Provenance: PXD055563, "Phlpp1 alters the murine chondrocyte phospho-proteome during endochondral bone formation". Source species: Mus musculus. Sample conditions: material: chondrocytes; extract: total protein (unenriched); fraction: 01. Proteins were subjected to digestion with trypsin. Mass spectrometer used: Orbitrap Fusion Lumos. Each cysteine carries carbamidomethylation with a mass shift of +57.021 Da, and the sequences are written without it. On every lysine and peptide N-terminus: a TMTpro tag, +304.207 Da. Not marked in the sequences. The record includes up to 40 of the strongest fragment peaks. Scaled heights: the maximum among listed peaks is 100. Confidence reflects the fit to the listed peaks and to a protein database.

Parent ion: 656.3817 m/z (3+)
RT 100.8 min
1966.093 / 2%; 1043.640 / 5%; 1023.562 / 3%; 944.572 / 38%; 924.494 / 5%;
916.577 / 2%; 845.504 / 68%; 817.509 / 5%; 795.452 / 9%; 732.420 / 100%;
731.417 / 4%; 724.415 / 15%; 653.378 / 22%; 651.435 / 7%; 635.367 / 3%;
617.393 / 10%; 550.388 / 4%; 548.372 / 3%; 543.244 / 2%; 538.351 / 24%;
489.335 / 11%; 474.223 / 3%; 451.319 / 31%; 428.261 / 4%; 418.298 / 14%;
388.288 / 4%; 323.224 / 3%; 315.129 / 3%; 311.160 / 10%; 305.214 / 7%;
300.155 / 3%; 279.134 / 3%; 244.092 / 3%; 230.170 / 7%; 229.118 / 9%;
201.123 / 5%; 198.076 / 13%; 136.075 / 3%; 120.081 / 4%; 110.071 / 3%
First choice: LAQDLVVEAADSK, near certain, 99%
Modifications: only the fixed ones | Elemental formula: C74[13C]14H149N17[15N]4O28 | Intensity explained: 83% | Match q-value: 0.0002 | Protein match: Dystonin (Dst, Q91ZU6) | Position in protein: 5055-5067 | Order not shown by the fragments: none
Assignments:
int DL-28	201.12
int DL	229.12
int QD	244.09
int VEA	300.16
cleaved tag	305.21
int AQD	315.13
b1	418.30
y1	451.32
b2	489.34
y2	538.35
b3	617.39
y3-18	635.37
y3	653.38
y4	724.42
b4	732.42
y5	795.45
a5	817.51
b5	845.50
a6	916.58
y6	924.49
b6	944.57
y7	1023.56
b7	1043.64